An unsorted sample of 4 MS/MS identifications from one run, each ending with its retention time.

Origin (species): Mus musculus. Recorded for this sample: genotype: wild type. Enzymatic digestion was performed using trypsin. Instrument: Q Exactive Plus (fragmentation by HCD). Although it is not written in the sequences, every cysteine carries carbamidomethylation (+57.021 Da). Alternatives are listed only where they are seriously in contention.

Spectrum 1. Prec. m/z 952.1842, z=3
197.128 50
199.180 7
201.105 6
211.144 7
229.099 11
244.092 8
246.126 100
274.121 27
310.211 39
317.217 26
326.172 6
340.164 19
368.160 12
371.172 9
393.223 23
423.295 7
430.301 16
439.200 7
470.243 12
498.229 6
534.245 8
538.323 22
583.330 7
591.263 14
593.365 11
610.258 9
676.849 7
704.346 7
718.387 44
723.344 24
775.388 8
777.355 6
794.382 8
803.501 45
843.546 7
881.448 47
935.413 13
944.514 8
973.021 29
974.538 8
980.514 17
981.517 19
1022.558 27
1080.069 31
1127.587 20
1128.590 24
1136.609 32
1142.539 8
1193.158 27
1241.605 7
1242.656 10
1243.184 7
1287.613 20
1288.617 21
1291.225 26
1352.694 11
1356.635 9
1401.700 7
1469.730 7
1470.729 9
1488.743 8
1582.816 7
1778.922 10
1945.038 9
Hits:
1. CLPVLLDVGTNNEELLRDPLYIGLK (confidence 99%)
Ion assignments: y3 317.217; y4 430.301; y5 593.365; y7 803.501; y16^2+ 944.514; y17 1945.038; y17^2+ 973.021; y18^2+ 1022.558; y19^2+ 1080.069; y20^2+ 1136.609; y21^2+ 1193.158; y23^2+ 1291.225; b2 274.121; b3 371.172; b4 470.243; b5 583.330; a2 246.126; int. PV 197.128; int. LP 211.144; int. NE 244.092; int. LPV 310.211; int. DPL 326.172; int. LPVL 423.295; int. PVLLD 538.323
RT: 159.6 min

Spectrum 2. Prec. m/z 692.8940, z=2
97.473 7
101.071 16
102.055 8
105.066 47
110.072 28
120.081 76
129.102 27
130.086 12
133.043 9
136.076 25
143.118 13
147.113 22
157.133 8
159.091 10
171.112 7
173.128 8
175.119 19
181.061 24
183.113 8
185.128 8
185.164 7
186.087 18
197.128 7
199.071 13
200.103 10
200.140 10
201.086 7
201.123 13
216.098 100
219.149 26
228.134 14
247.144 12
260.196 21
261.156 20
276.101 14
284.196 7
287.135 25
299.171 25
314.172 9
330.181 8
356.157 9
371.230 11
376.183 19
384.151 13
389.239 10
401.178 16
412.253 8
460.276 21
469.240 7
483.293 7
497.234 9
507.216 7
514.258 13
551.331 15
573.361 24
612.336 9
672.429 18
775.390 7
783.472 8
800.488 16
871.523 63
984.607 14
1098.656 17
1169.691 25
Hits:
1. SQANIAQVLAELK (confidence 99%)
Ion assignments: y1 147.113; y2 260.196; y3 389.239; y4 460.276; y5 573.361; y6 672.429; y7 800.488; y8 871.523; y9 984.607; y10 1098.656; y11 1169.691; b2 216.098; b3 287.135; b4 401.178; b5 514.258; y1-18 129.102; y1-17 130.086; y3-18 371.230; b2-17 199.071; b4-17 384.151; b5-17 497.234; int. IA-28 157.133; int. IA 185.128; int. AN 186.087; int. QA 200.103; int. NI-28 200.140; int. AE 201.086; int. NI 228.134; int. VLA 284.196; int. ANI 299.171; int. LAE 314.172; int. IAQV 412.253; Q immonium 101.071; E immonium 102.055
RT: 136.3 min

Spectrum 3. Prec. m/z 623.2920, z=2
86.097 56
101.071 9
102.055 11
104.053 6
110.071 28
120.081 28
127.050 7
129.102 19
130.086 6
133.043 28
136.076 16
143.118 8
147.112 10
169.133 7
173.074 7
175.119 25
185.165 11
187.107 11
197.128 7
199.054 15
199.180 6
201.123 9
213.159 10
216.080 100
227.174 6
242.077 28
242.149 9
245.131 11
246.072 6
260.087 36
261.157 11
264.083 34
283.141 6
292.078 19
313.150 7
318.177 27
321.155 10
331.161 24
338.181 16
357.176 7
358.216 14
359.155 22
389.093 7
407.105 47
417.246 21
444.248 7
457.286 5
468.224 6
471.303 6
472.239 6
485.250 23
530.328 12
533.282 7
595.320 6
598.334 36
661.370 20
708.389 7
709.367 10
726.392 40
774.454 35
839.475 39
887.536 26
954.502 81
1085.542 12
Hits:
1. CMDLQLFYR (confidence 99%)
Ion assignments: y1 175.119; y2 338.181; y3 485.250; y4 598.334; y5 726.392; y6 839.475; y7 954.502; y8 1085.542; b2 292.078; b3 407.105; y2-17 321.155; y3-17 468.224; y5-17 709.367; b3-18 389.093; a1 133.043; a2 264.083; int. LQ 242.149; int. LF 261.157; int. DLQ 357.176; L/I immonium 86.097; Q immonium 101.071; M immonium 104.053; F immonium 120.081; Y immonium 136.076
RT: 120.8 min

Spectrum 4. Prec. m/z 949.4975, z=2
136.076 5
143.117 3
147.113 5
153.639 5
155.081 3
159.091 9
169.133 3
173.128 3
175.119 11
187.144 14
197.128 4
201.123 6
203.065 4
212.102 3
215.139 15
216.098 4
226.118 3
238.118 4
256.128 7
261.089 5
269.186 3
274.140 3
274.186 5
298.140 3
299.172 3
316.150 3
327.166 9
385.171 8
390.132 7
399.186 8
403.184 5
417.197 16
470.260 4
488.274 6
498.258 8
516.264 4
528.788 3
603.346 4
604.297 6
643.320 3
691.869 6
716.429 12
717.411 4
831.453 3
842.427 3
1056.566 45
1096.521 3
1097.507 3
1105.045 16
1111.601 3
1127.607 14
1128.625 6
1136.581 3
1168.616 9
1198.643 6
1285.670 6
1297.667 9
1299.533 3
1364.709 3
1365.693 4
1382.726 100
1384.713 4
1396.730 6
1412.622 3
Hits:
1. TLSDVPSAAPQN[Deamidated]LSLEVR (confidence 95%)
Ion assignments: y1 175.119; y2 274.186; y5 603.346; y6 716.429; y7 831.453; y9 1056.566; y9^2+ 528.788; y10 1127.607; y11 1198.643; y12 1285.670; y13 1382.726; y13^2+ 691.869; b2 215.139; b4 417.197; b5 516.264; b9 842.427; y13-18 1364.709; y13-17 1365.693; b2-18 197.128; b4-18 399.186; b5-18 498.258; a2 187.144; a5 488.274; int. LS-28 173.128; int. LS 201.123; int. SD 203.065; int. PQ 226.118; int. PSA-18 238.118; int. PSA 256.128; int. LSD-18 298.140; int. LSD 316.150; int. PSAA 327.166
RT: 110.1 min